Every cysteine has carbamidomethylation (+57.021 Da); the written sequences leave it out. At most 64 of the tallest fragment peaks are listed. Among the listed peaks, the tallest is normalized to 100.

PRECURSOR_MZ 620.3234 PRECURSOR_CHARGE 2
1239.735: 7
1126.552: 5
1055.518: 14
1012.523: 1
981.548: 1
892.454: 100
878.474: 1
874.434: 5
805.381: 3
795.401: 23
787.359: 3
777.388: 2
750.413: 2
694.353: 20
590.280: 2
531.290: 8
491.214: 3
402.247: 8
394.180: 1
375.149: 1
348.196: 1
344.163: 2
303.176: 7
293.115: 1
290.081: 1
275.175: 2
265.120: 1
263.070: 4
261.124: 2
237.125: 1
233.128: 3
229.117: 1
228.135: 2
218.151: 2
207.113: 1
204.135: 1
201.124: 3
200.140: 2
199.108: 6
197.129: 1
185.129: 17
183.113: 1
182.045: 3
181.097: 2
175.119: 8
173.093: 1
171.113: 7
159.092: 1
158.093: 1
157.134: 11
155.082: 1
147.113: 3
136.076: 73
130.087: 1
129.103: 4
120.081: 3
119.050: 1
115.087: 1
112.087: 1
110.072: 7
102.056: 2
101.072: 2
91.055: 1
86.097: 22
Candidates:
#1 LAYPTYEVGAR | 99%
PTMs: none
Elemental formula: C57H86N14O17
Mass error: +2.2 ppm
Intensity explained: 83%
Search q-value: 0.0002
From protein: LL-diaminopimelate aminotransferase (dapL2, A0ABY3Z430)
Location: 142-152
Taxon: Streptomyces rimosus
Measured neutral mass: 1238.632 Da
Order not shown by the fragments: G9-A10
Matched peaks:
* 86.10 = imm(L/I)
* 102.06 = imm(E)
* 112.09 = imm(R-17)
* 136.08 = imm(Y)
* 157.13 = a2
* 158.09 = y1-17
* 171.11 = int. PT-28
* 175.12 = y1
* 181.10 = int. PT-18
* 185.13 = b2
* 199.11 = int. PT
* 201.12 = int. EV-28
* 228.14 = int. VGA
* 229.12 = int. EV
* 233.13 = int. YP-28
* 237.13 = int. TY-28
* 261.12 = int. YP
* 265.12 = int. TY
* 293.12 = int. YE
* 303.18 = y3
* 348.20 = b3
* 402.25 = y4
* 491.21 = int. PTYE
* 531.29 = y5
* 590.28 = int. PTYEV
* 694.35 = y6
* 777.39 = y7-18
* 795.40 = y7
* 892.45 = y8
* 1055.52 = y9
* 1126.55 = y10

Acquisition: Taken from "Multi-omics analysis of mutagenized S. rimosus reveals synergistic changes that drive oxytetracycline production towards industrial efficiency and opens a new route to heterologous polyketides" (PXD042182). Sample species: Streptomyces rimosus subsp. rimosus. The sample: material: cells. Proteolysis: trypsin. The experiment used Q Exactive HF as its mass spectrometer. The peak lists were processed by MaxQuant, which moves fragments of known charge to their 1+ m/z.